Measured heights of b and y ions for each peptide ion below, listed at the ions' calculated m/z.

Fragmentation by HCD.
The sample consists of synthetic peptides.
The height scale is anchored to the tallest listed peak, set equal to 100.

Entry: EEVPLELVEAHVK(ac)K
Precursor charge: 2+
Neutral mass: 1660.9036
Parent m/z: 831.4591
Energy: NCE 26
(147.113, 2) y1
(259.092, 24) b2
(317.218, 6) y2
(358.161, 5) b3
(416.287, 3) y3
(547.814, 2) y9^2
(553.346, 5) y4
(604.356, 2) y10^2
(624.383, 6) y5
(652.882, 100) y11^2
(697.340, 2) b6
(702.417, 14) y12^2
(753.425, 11) y6
(810.424, 3) b7
(852.494, 13) y7
(909.493, 1) b8
(965.578, 13) y8
(1094.620, 11) y9
(1207.704, 4) y10
(1304.757, 35) y11
(1515.805, 1) b13

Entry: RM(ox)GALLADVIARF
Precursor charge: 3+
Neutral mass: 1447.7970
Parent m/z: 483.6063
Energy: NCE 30
(166.086, 35) y1
(216.605, 4) b4^2
(273.147, 2) b5^2
(303.192, 3) y5^2
(322.187, 6) y2
(329.689, 8) b6^2
(361.165, 3) b3
(365.207, 8) b7^2
(393.224, 47) y3
(422.721, 5) b8^2
(432.202, 17) b4
(506.309, 95) y4
(545.286, 100) b5
(573.338, 3) y11^2
(605.377, 39) y5
(642.366, 4) b12^2
(658.370, 51) b6
(720.404, 59) y6
(729.408, 8) b7
(791.441, 38) y7
(844.435, 40) b8
(904.525, 4) y8
(943.503, 5) b9

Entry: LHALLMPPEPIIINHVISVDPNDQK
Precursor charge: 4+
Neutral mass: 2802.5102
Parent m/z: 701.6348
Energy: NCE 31
(147.113, 8) y1
(251.150, 10) b2
(275.171, 14) y2
(322.187, 15) b3
(340.202, 4) b6^2
(388.728, 13) b7^2
(390.198, 5) y3
(435.271, 24) b4
(508.256, 2) y9^2
(548.355, 44) b5
(601.294, 73) y5
(626.320, 3) y11^2
(679.396, 100) b6
(683.341, 3) y12^2
(709.048, 13) y19^3
(716.321, 13) y6
(739.884, 3) y13^2
(796.426, 13) y14^2
(815.389, 8) y7
(852.968, 4) y15^2
(873.502, 1) b8
(901.494, 32) y16^2
(902.421, 20) y8
(966.015, 2) y17^2
(1002.544, 6) b9
(1014.542, 9) y18^2
(1015.505, 34) y9
(1063.068, 4) y19^2
(1114.574, 7) y10
(1251.633, 4) y11
(1365.676, 3) y12
(1478.760, 1) y13

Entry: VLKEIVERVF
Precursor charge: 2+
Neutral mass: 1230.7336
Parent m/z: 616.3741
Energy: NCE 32
(166.086, 18) y1
(213.160, 5) b2
(265.155, 2) y2
(341.255, 14) b3
(421.256, 18) y3
(470.297, 10) b4
(484.300, 21) b8^2
(533.835, 12) b9^2
(550.298, 23) y4
(583.381, 8) b5
(649.367, 63) y5
(682.450, 5) b6
(762.451, 86) y6
(811.492, 5) b7
(891.493, 100) y7
(967.594, 2) b8

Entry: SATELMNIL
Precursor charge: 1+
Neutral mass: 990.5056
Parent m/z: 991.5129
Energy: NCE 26
(245.186, 3) y2
(260.124, 2) b3
(359.229, 3) y3
(389.167, 19) b4
(490.269, 7) y4
(502.251, 42) b5
(603.353, 3) y5
(633.291, 29) b6
(732.396, 1) y6
(747.334, 41) b7
(833.444, 1) y7
(860.418, 100) b8

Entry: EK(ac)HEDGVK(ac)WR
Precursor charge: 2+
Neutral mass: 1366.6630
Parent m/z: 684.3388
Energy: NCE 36
(175.119, 26) y1
(300.155, 12) b2
(361.198, 12) y2
(437.214, 18) b3
(531.304, 21) y3
(534.765, 59) y8^2
(619.817, 7) y9^2
(630.372, 4) y4
(687.394, 86) y5
(802.421, 72) y6
(931.463, 100) y7
(1068.522, 49) y8

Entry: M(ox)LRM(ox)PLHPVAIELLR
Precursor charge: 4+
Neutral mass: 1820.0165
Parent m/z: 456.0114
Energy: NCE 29
(175.119, 24) y1
(201.147, 3) y3^2
(282.635, 2) b4^2
(288.203, 28) y2
(322.211, 1) y5^2
(401.287, 52) y3
(455.790, 15) y8^2
(456.233, 24) b7^2
(504.760, 4) b8^2
(530.330, 46) y4
(554.294, 31) b9^2
(589.812, 100) b10^2
(643.414, 4) y5
(646.354, 23) b11^2
(710.876, 9) b12^2
(714.451, 9) y6
(774.400, 4) b6
(813.519, 1) y7
(911.459, 6) b7

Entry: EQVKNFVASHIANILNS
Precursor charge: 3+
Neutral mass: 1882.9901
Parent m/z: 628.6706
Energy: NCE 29
(106.050, 6) y1
(220.093, 35) y2
(258.108, 7) b2
(333.177, 3) y3
(357.177, 4) b3
(570.793, 10) b10^2
(599.315, 1) b5
(627.336, 11) b11^2
(662.854, 13) b12^2
(719.875, 100) b13^2
(746.383, 2) b6
(776.418, 98) b14^2
(832.960, 23) b15^2
(845.452, 2) b7
(881.484, 1) y8
(889.981, 3) b16^2
(916.489, 1) b8
(1003.521, 1) b9

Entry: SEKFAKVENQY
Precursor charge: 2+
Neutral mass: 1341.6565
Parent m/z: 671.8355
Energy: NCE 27
(182.081, 35) y1
(217.082, 48) b2
(310.140, 20) y2
(345.177, 26) b3
(424.183, 16) y3
(460.248, 12) b8^2
(492.245, 50) b4
(517.269, 16) b9^2
(563.282, 51) b5
(563.798, 73) y9^2
(581.299, 32) b10^2
(691.377, 21) b6
(780.389, 27) y6
(790.446, 33) b7
(851.426, 66) y7
(919.488, 39) b8
(998.494, 100) y8
(1033.531, 32) b9
(1126.589, 23) y9
(1161.590, 11) b10

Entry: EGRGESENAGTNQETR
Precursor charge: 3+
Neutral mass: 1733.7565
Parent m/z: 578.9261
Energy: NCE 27
(175.119, 6) y1
(187.071, 2) b2
(267.138, 2) y4^2
(276.167, 21) y2
(324.159, 11) y5^2
(343.172, 2) b3
(373.159, 6) b7^2
(374.683, 12) y6^2
(400.194, 2) b4
(403.194, 9) y7^2
(405.209, 21) y3
(430.181, 56) b8^2
(438.712, 9) y8^2
(465.699, 35) b9^2
(494.210, 9) b10^2
(495.734, 5) y9^2
(529.237, 8) b5
(533.268, 29) y4
(544.734, 7) b11^2
(601.755, 3) b12^2
(616.269, 10) b6
(647.311, 60) y5
(665.785, 4) b13^2
(730.306, 5) b14^2
(745.311, 43) b7
(748.358, 36) y6
(805.380, 100) y7
(859.354, 36) b8
(876.417, 20) y8
(930.391, 24) b9
(987.413, 11) b10
(990.460, 7) y9
(1088.460, 4) b11

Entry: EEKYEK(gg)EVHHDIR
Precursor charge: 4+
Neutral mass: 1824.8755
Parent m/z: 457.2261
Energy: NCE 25
(175.119, 1) y1
(270.648, 20) y4^2
(288.203, 27) y2
(339.178, 7) y5^2
(383.204, 6) y8^3
(388.712, 13) y6^2
(403.230, 6) y3
(426.218, 3) y9^3
(453.233, 100) y7^2
(480.572, 4) y10^3
(523.271, 16) y11^3
(540.289, 8) y4
(566.285, 8) y12^3
(574.302, 8) y8^2
(638.823, 1) y9^2
(677.348, 2) y5
(720.355, 2) y10^2

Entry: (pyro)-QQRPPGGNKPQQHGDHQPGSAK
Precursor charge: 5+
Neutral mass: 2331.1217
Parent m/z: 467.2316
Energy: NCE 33
(147.113, 10) y1
(198.603, 10) b3^2
(218.150, 7) y2
(230.132, 13) y5^2
(240.098, 5) b2
(247.130, 1) b4^2
(305.182, 6) y3
(345.165, 3) y10^3
(362.203, 15) y4
(362.690, 3) y7^2
(396.199, 100) b3
(448.715, 4) y9^2
(459.256, 56) y5
(462.888, 4) y13^3
(493.252, 12) b4
(505.587, 1) y14^3
(517.244, 5) y10^2
(522.273, 1) b10^2
(536.926, 5) b15^3
(562.608, 2) y16^3
(581.615, 11) y17^3
(582.612, 13) b16^3
(586.302, 1) b11^2
(613.966, 11) y18^3
(625.298, 6) b17^3
(645.303, 2) y12^2
(647.326, 4) b6
(693.829, 17) y13^2
(704.347, 5) b7
(718.861, 2) b13^2
(724.374, 4) y7
(747.371, 2) b14^2
(804.885, 14) b15^2
(818.390, 8) b8
(871.919, 2) y17^2
(873.414, 4) b16^2
(896.422, 3) y9
(946.485, 4) b9

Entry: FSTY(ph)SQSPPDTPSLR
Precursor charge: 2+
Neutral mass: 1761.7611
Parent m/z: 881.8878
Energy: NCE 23
(175.119, 13) y1
(235.108, 2) b2
(288.203, 1) y2
(336.155, 2) b3
(441.738, 5) y8^2
(472.288, 64) y4
(573.336, 48) y5
(579.185, 21) b4
(666.217, 11) b5
(688.362, 5) y6
(764.838, 22) y13^2
(785.415, 30) y7
(794.276, 30) b6
(808.354, 7) y14^2
(881.308, 100) b7
(969.500, 94) y9
(978.360, 6) b8
(1097.559, 20) y10
(1184.591, 33) y11
(1190.440, 10) b10
(1291.488, 15) b11
(1427.620, 6) y12

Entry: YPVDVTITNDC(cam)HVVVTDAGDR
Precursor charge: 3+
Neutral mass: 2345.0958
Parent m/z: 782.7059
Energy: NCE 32
(175.119, 27) y1
(261.123, 69) b2
(418.204, 64) y4
(475.219, 25) b4
(574.287, 12) b5
(614.791, 15) y11^2
(634.279, 44) y6
(708.317, 27) b12^2
(729.326, 18) y13^2
(733.348, 44) y7
(757.851, 15) b13^2
(779.849, 40) y14^2
(832.416, 100) y8
(836.391, 36) y15^2
(886.915, 55) y16^2
(931.484, 47) y9
(936.449, 26) y17^2
(993.963, 64) y18^2
(1043.497, 45) y19^2
(1068.543, 20) y10
(1092.024, 13) y20^2
(1457.644, 11) y13
(1558.691, 12) y14